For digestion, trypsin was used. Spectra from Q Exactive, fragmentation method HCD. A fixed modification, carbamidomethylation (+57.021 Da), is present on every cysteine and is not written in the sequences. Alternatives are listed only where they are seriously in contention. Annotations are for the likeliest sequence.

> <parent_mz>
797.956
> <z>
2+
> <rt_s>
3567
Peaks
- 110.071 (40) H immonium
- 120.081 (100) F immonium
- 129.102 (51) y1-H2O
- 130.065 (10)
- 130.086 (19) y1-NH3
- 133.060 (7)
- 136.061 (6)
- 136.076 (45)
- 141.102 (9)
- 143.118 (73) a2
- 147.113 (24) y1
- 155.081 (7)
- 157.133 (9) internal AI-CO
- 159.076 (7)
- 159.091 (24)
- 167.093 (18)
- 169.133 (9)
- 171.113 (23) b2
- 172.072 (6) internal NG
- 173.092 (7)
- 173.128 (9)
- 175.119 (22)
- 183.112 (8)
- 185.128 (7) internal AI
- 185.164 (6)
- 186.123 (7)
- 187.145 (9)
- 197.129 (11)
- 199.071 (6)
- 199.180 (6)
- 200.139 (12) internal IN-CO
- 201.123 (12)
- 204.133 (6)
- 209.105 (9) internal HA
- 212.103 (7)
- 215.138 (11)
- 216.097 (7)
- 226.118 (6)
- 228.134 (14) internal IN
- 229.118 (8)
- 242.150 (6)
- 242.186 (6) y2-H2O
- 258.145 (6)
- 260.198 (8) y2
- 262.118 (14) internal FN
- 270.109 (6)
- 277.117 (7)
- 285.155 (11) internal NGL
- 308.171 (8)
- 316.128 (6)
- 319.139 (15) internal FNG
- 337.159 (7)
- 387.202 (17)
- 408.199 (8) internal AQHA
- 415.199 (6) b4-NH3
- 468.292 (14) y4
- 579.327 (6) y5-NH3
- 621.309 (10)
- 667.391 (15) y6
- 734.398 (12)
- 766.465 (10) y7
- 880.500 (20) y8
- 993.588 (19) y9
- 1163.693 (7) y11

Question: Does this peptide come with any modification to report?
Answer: No, nothing to report.

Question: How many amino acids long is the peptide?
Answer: The peptide has 15 residues.

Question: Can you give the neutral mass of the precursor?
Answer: First m/z − 1.00728, then × 2: 1593.897 Da.

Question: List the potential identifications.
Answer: AVFNGLINVAQHAIK
How sure: 0.99

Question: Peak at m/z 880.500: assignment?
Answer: The identity of the m/z 880.500 peak is y8: the last 8 residues (NVAQHAIK), charge 1+.

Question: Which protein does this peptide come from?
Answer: Iron-sulfur cluster assembly protein SufD (sufD, P77689), residues 311 to 325.

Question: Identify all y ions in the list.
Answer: y1, y2, y4, y6, y7, y8, y9 and y11.

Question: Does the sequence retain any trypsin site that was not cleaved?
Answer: No missed sites.